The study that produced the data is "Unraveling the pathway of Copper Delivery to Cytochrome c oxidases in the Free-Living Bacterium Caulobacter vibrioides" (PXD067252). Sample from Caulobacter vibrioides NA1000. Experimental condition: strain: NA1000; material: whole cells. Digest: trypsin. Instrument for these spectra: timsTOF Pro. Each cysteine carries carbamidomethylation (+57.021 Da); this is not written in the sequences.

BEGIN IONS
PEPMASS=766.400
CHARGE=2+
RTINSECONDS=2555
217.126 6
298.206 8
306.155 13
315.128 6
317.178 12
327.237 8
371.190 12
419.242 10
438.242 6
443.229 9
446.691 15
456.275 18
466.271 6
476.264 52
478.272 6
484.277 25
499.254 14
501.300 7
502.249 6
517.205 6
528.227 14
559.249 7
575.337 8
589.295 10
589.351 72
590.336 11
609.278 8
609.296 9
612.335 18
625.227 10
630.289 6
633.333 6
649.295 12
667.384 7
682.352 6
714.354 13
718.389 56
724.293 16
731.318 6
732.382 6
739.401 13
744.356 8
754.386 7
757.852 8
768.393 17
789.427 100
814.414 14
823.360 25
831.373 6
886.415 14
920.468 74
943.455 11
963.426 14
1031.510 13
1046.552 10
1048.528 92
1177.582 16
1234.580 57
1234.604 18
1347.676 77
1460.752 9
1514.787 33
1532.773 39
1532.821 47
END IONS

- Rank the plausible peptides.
  ALLGEQMAEIGLMR
Confidence in the match: near certain

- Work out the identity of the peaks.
  m/z 306.155: y2
m/z 315.128: int. GEQ
m/z 371.190: int. AEIG
m/z 419.242: y3
m/z 466.271: b5-H2O
m/z 476.264: y4
m/z 484.277: b5
m/z 589.295: y10++
m/z 589.351: y5
m/z 609.278: y11-NH3++
m/z 612.335: b6
m/z 718.389: y6
m/z 789.427: y7
m/z 814.414: b8
m/z 920.468: y8
m/z 943.455: b9
m/z 1031.510: y9-NH3
m/z 1048.528: y9
m/z 1177.582: y10
m/z 1234.580: y11
m/z 1347.676: y12
m/z 1460.752: y13

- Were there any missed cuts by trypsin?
  It has none.

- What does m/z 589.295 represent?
  The signal at m/z 589.295 is annotated y10++: the last 10 residues (EQMAEIGLMR), charge 2+.

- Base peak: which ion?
  At m/z 789.427 the ion is y7, which denotes the last 7 residues (AEIGLMR), charge 1+.